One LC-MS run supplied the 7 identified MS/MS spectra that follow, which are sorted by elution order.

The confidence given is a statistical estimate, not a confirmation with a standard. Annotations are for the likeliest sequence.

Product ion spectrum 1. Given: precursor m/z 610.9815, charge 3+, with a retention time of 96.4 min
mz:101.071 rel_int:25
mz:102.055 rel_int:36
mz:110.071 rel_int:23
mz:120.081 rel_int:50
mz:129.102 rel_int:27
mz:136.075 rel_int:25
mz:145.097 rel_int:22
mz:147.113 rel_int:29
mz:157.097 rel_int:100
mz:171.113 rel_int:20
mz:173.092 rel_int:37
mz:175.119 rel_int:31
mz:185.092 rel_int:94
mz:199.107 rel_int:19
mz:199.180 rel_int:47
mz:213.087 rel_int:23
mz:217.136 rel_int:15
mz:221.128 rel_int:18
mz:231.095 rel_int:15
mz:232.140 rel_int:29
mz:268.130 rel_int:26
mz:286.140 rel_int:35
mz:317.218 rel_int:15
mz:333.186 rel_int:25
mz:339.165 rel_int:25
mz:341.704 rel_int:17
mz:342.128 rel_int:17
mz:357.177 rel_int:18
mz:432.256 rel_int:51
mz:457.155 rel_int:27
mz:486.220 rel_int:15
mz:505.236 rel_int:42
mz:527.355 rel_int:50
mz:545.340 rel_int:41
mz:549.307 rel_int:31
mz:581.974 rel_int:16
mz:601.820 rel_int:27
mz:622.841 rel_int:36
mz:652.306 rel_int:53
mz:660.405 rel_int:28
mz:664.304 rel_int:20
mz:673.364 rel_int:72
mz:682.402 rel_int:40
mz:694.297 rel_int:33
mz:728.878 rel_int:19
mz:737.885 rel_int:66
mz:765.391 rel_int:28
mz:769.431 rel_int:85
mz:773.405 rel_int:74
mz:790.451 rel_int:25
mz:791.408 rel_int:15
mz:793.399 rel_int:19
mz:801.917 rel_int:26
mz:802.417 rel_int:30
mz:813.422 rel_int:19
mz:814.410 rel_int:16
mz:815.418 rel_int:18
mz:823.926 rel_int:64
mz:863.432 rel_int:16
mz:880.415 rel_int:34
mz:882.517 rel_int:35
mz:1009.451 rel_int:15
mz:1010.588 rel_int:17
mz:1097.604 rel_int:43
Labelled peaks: 175.119 (y1), 232.140 (y2), 333.186 (y3), 432.256 (y4), 545.340 (y5), 682.402 (y6), 341.704 (y6++), 769.431 (y7), 882.517 (y8), 1097.604 (y10), 549.307 (y10++), 622.841 (y11++), 673.364 (y12++), 737.885 (y13++), 773.405 (y14++), 823.926 (y15++), 581.974 (y16+++), 185.092 (b2), 286.140 (b3), 357.177 (b4), 486.220 (b5), 728.878 (y13-H2O++), 815.418 (y15-NH3++), 268.130 (b3-H2O), 339.165 (b4-H2O), 157.097 (a2), 145.097 (internal-TA-CO), 171.113 (internal-PT-CO), 173.092 (internal-TA), 199.107 (internal-PT), 213.087 (internal-ET-H2O), 231.095 (internal-ET), 101.071 (Q immonium), 102.055 (E immonium), 110.071 (H immonium), 120.081 (F immonium)
Peptide candidates:
1. SPTAETFSQISHIVTGR | very strong, 99%
Share of listed intensity explained: 65%; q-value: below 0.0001

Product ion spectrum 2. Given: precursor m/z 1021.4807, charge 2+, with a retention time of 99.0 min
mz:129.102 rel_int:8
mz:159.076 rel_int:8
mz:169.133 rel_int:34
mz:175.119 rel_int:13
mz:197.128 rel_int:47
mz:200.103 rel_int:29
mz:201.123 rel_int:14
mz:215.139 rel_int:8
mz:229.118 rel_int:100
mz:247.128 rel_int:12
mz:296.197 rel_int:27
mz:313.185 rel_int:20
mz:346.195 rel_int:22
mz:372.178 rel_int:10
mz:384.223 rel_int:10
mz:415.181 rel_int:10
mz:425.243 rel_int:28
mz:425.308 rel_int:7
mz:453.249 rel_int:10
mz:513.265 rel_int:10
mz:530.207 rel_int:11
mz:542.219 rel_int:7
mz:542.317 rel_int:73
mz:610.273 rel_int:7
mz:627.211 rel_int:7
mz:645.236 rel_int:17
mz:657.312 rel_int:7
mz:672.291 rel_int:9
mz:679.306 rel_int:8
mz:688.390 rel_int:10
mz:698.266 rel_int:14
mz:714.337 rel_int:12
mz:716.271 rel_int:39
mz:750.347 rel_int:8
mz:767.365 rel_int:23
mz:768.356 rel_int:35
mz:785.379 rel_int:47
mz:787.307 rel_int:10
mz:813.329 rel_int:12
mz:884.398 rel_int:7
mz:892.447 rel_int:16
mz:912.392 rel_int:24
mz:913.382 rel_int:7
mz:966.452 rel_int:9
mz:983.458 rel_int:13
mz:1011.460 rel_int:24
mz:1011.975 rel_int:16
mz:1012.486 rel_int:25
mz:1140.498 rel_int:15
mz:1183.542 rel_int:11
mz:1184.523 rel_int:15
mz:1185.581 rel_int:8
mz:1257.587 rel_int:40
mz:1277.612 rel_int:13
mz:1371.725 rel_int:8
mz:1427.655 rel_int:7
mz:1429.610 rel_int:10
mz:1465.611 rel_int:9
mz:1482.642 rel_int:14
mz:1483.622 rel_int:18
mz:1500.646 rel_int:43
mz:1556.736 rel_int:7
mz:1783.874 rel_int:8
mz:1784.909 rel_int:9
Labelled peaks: 247.128 (y2), 346.195 (y3), 542.317 (y5), 1257.587 (y12), 200.103 (b2), 313.185 (b3), 384.223 (b4), 513.265 (b5), 714.337 (b7), 785.379 (b8), 1429.610 (b14), 1500.646 (b15), 229.118 (y2-H2O), 610.273 (b6-NH3), 767.365 (b8-H2O), 768.356 (b8-NH3), 966.452 (b10-NH3), 1482.642 (b15-H2O), 1483.622 (b15-NH3), 1012.486 (prec-H2O++), 159.076 (internal-SA), 169.133 (internal-PV-CO), 197.128 (internal-PV), 296.197 (internal-PVV), 415.181 (internal-PTTD), 530.207 (internal-PTTDD), 645.236 (internal-PTTDDD)
Peptide candidates:
1. AQIAENSAPTTDDDAPVVEV | very strong, 99%
Share of listed intensity explained: 62%; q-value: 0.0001; Protein: DUF4145 domain-containing protein (RL2195, Q1MH79); Protein positions: 243-262; Taxon: Rhizobium johnstonii

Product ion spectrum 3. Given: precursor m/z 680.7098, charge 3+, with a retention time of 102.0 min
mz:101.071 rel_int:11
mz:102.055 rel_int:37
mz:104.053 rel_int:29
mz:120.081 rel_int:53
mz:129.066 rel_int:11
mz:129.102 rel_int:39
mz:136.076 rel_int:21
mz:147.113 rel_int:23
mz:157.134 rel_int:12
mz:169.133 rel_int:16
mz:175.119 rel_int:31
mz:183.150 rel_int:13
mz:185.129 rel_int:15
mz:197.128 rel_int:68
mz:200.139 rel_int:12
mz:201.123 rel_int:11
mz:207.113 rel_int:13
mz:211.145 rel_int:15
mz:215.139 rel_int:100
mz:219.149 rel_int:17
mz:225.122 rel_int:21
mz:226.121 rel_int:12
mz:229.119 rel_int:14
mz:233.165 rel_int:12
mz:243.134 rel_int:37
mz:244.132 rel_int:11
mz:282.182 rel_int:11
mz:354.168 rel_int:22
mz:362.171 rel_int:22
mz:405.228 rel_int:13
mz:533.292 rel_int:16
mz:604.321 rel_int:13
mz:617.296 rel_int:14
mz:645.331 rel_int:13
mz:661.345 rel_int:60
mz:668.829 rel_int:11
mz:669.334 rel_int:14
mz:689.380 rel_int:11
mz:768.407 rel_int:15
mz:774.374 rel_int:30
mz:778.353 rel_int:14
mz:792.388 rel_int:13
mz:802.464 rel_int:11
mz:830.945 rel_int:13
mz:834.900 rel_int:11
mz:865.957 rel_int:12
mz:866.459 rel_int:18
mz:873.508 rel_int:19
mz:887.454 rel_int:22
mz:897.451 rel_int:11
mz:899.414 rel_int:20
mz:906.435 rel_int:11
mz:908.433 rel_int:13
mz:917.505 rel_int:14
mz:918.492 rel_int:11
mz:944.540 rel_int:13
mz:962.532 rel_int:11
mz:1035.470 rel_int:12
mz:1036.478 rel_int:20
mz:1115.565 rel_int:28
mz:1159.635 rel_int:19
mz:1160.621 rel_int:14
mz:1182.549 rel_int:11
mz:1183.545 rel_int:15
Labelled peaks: 147.113 (y1), 689.380 (y6), 802.464 (y7), 873.508 (y8), 944.540 (y9), 1159.635 (y12), 865.957 (y18++), 197.128 (b2), 768.407 (b8), 129.102 (y1-H2O), 200.139 (y2-H2O), 201.123 (y2-NH3), 169.133 (a2), 866.459 (y18++ iso1)
Peptide candidates:
1. VPLAGC[Carbamidomethyl]GILGSAAALDKDIAK | strong, 90%
Share of listed intensity explained: 23%; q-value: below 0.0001
Probable second peptide in the scan: EIELEDKFENMGAQMVR, charge 3, m/z 680.32; its peaks: 175.119 (y1), 243.134 (b2), 405.228 (y3), 604.321 (y5), 661.345 (y6), 792.388 (y7), 1035.470 (y9)

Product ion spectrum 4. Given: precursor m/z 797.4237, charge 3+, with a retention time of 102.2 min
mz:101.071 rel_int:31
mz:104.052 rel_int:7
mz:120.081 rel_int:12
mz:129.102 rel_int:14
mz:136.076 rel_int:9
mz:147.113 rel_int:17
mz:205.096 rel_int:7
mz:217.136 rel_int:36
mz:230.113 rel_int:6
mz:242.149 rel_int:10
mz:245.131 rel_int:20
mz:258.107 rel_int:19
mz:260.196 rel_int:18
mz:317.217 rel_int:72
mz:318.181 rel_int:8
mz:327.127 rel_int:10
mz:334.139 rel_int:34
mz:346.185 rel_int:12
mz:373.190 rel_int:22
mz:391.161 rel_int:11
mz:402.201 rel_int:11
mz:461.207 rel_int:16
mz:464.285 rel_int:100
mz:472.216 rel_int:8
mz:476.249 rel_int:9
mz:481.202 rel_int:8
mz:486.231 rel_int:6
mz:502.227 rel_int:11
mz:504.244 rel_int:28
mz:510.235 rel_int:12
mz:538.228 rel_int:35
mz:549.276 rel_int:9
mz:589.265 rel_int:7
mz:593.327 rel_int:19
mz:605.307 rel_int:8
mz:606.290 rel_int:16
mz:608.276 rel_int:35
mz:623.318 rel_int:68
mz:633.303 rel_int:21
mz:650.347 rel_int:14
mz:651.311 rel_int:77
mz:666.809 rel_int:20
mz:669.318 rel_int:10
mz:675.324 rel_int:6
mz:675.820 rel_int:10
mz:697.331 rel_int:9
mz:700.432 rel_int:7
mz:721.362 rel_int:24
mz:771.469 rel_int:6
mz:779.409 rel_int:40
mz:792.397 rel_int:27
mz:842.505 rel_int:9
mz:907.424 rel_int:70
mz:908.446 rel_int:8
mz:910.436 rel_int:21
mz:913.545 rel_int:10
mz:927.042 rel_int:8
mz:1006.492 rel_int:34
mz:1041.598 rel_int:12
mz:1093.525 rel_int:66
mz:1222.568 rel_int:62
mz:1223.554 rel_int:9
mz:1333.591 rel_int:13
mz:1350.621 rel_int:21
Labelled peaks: 147.113 (y1), 700.432 (y7), 771.469 (y8), 842.505 (y9), 913.545 (y10), 1041.598 (y11), 472.216 (b4), 697.331 (b6), 910.436 (b8), 504.244 (b9++), 675.324 (b12++), 129.102 (y1-H2O), 666.809 (b12-NH3++), 101.071 (Q immonium)
Peptide candidates:
1. RAEDPQVNPDNIQAAAAILANAK | strong, 90%
Share of listed intensity explained: 14%; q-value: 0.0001
Probable second peptide in the scan: MLQESVDALFDNGR, charge 2, m/z 797.88; its peaks: 245.131 (b2), 346.185 (y3), 373.190 (b3), 461.207 (y4), 589.265 (b5), 608.276 (y5), 721.362 (y6), 792.397 (y7), 907.424 (y8), 1006.492 (y9), 1093.525 (y10), 1222.568 (y11), 1350.621 (y12)

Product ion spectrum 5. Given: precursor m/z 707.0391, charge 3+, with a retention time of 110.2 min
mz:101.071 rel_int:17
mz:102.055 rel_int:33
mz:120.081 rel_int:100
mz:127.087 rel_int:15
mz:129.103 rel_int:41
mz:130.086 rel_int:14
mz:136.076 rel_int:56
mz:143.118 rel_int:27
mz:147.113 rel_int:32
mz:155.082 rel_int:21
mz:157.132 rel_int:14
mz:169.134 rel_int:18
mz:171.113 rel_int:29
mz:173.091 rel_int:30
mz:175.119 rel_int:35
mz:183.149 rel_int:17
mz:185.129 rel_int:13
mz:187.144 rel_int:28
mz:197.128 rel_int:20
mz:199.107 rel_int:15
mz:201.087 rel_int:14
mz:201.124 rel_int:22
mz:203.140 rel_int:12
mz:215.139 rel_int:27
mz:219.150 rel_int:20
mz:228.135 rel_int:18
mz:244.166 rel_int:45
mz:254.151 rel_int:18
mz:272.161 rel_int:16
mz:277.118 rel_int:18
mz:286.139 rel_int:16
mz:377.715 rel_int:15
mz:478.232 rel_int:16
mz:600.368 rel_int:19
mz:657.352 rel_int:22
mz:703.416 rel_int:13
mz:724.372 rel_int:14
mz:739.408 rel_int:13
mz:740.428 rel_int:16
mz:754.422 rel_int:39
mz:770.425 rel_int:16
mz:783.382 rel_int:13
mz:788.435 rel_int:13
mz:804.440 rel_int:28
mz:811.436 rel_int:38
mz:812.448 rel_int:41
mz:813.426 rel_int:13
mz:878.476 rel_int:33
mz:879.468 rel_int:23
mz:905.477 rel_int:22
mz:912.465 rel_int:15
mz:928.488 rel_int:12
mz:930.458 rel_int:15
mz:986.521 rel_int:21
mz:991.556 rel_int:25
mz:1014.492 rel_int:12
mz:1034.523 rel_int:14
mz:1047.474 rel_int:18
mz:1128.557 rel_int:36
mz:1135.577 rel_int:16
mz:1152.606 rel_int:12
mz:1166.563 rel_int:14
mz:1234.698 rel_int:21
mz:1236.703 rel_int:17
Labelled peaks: 175.119 (y1), 804.440 (y7), 905.477 (y8), 1034.523 (y9), 1135.577 (y10), 171.113 (b2), 272.161 (b3), 788.435 (b8), 657.352 (y12-H2O++), 254.151 (b3-H2O), 770.425 (b8-H2O), 143.118 (a2), 244.166 (a3), 101.071 (Q immonium), 102.055 (E immonium), 120.081 (F immonium)
Peptide candidates:
1. VATGIQFAPVTETGM[Oxidation]LQAIR | strong, 90%
Share of listed intensity explained: 31%; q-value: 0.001

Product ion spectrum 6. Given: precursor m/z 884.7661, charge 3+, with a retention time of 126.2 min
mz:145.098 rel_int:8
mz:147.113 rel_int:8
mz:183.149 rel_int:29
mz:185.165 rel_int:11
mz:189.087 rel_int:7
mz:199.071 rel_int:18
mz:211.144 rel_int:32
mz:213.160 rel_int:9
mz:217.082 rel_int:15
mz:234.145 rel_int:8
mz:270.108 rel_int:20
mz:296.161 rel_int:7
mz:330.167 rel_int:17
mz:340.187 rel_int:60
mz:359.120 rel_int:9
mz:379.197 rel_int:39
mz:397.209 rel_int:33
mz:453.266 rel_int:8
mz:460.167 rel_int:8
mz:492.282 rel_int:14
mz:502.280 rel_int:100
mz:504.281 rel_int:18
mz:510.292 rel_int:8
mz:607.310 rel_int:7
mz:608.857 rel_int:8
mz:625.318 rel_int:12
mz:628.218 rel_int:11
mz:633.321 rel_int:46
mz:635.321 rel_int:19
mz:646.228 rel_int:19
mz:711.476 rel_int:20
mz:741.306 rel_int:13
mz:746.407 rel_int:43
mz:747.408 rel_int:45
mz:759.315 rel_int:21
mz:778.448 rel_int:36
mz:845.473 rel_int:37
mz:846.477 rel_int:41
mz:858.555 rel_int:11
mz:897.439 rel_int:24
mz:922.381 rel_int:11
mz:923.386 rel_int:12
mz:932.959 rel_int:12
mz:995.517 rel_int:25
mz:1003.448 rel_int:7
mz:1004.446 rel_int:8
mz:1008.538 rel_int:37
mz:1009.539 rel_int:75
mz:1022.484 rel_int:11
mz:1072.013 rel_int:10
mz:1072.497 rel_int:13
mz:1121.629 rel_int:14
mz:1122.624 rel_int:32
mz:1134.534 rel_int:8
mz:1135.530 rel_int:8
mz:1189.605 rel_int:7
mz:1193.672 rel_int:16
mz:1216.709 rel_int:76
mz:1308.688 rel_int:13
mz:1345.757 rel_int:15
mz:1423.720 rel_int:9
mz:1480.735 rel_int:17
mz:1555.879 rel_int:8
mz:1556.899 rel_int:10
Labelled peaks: 147.113 (y1), 234.145 (y2), 995.517 (y9), 1189.605 (y11), 897.439 (y16++), 932.959 (y17++), 1072.013 (y19++), 296.161 (b3), 397.209 (b4), 510.292 (b5), 625.318 (b6), 379.197 (b4-H2O), 492.282 (b5-H2O), 607.310 (b6-H2O)
Peptide candidates:
1. [Gln->pyro-Glu]-QLATLDYAPTFQMGHPIAFDFASK | strong, 90%
Share of listed intensity explained: 16%; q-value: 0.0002
Probable second peptide in the scan: DTAGDDALYVLMPMRV, charge 2, m/z 883.93; its peaks: 217.082 (b2), 460.167 (b5), 502.280 (y4), 633.321 (y5), 746.407 (y6), 759.315 (b8), 845.473 (y7), 922.381 (b9), 1008.538 (y8), 1121.629 (y9), 1134.534 (b11)

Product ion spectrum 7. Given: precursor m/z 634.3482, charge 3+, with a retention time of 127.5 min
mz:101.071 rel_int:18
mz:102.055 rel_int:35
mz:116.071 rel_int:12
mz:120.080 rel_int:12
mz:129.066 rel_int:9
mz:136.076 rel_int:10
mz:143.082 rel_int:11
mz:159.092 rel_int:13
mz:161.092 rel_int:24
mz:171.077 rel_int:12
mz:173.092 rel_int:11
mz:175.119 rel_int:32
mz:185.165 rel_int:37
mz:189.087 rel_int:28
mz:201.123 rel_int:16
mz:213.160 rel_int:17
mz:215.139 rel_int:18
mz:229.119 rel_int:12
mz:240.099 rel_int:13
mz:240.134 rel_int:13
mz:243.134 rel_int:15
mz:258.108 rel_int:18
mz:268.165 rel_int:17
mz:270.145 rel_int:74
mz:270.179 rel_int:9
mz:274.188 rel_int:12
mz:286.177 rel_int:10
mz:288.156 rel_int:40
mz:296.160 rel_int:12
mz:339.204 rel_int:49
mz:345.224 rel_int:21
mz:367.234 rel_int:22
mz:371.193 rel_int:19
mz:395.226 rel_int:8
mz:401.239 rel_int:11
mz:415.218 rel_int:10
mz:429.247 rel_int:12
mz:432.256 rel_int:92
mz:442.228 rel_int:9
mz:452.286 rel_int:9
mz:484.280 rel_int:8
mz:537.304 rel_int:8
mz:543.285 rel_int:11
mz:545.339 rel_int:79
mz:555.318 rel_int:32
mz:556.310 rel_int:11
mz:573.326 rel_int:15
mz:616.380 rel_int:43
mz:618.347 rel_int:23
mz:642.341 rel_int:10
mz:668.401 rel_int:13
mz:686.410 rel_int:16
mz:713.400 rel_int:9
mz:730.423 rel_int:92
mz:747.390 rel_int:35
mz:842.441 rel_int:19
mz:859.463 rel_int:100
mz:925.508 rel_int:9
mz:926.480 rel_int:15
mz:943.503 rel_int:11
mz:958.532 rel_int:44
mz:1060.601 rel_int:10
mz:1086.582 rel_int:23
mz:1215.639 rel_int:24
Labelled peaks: 175.119 (y1), 274.188 (y2), 345.224 (y3), 432.256 (y4), 545.339 (y5), 616.380 (y6), 730.423 (y7), 859.463 (y8), 958.532 (y9), 1086.582 (y10), 1215.639 (y11), 189.087 (b2), 288.156 (b3), 401.239 (b4), 573.326 (b6), 686.410 (b7), 943.503 (b9), 713.400 (y7-NH3), 842.441 (y8-NH3), 171.077 (b2-H2O), 270.145 (b3-H2O), 484.280 (b5-H2O), 555.318 (b6-H2O), 668.401 (b7-H2O), 925.508 (b9-H2O), 926.480 (b9-NH3), 161.092 (a2), 173.092 (internal-TA), 185.165 (internal-VL-CO), 201.123 (internal-TV), 213.160 (internal-VL), 215.139 (internal-LT), 229.119 (internal-VE), 240.099 (internal-EQ-H2O), 243.134 (internal-IE), 258.108 (internal-EQ), 268.165 (internal-LTA-H2O), 286.177 (internal-LTA), 371.193 (internal-IEQ), 415.218 (internal-TAIE), 442.228 (internal-AIEQ), 101.071 (Q immonium), 102.055 (E immonium)
Peptide candidates:
1. STVLTAIEQVENALSAVR | very strong, 99%
Share of listed intensity explained: 79%; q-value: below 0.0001

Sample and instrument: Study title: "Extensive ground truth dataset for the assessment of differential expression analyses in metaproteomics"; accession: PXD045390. A ground-truth metaproteomics dataset built to benchmark statistical methods for differential protein abundance. Six microbes were grown in biological quadruplicate under one or two conditions (temperature, light, medium, or closely related strains) and their peptides were mixed at defined ratios into three background matrices (mouse feces, sterile corn root, gnotobiotic mouse feces), giving 13 mixes of different complexity in quadruplicate; pure cultures were also measured. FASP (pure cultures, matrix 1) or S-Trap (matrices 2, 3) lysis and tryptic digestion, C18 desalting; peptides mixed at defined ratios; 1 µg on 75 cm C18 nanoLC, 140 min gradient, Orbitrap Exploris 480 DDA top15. Proteolytic enzyme: trypsin. Spectra from Orbitrap Exploris 480, fragmentation method HCD.